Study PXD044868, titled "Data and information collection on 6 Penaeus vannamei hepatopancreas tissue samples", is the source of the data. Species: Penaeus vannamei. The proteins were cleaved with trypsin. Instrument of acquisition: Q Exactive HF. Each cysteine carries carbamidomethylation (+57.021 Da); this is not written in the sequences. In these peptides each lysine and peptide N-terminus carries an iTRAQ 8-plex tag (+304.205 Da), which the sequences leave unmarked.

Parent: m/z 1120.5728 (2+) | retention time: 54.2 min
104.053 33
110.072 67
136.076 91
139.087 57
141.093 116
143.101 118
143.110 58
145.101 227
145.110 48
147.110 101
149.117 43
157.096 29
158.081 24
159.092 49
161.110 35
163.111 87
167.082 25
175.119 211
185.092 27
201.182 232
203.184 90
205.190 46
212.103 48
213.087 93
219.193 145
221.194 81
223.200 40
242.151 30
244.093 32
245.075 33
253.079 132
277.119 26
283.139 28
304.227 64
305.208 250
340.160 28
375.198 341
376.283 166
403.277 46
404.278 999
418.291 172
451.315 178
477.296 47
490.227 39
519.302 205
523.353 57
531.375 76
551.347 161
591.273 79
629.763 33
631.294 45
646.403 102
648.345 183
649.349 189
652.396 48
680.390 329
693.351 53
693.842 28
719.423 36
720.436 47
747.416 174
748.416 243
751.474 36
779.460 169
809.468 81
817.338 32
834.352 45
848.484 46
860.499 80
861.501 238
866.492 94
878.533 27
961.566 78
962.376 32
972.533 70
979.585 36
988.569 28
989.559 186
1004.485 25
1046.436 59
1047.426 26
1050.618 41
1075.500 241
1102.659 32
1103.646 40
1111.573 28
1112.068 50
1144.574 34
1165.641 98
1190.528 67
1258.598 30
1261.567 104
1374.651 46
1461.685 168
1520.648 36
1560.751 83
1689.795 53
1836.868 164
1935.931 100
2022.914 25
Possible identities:
* VFEVSLADLQNETDAER 99%
Chemical formula: C89[13C]7H154N25[15N]O35
Monoisotopic mass: 2239.1275 Da
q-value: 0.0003
From protein: Small ribosomal subunit protein eS1 (C7M84_002597, A0A3R7MJX1)
Residues: 66-82
Species: Penaeus vannamei
Measured neutral mass: 2239.131 Da
Residues the ladder does not order: L9-Q10, N11-E12, A15-E16
Interpreted peaks: 404.278 -> b1 | 375.198 -> y3 | 680.390 -> b3 | 1075.500 -> y9 | 175.119 -> y1 | 779.460 -> b4 | 1461.685 -> y13 | 376.283 -> a1 | 1836.868 -> y16 | 551.347 -> b2 | 1261.567 -> y11 | 1165.641 -> b8 | 866.492 -> b5 | 1560.751 -> y14 | 591.273 -> y5 | 961.566 -> b6-18 | 1190.528 -> y10 | 523.353 -> a2 | 1689.795 -> y15 | 1112.068 -> parent-17^2 | 652.396 -> a3 | 848.484 -> b5-18 | 1374.651 -> y12 | 834.352 -> y7 | 1050.618 -> b7 | 490.227 -> y4 | 979.585 -> b6 | 817.338 -> y7-17 | 244.093 -> int(NE) | 242.151 -> int(LQ) | 1111.573 -> parent-18^2 | 277.119 -> int(FE)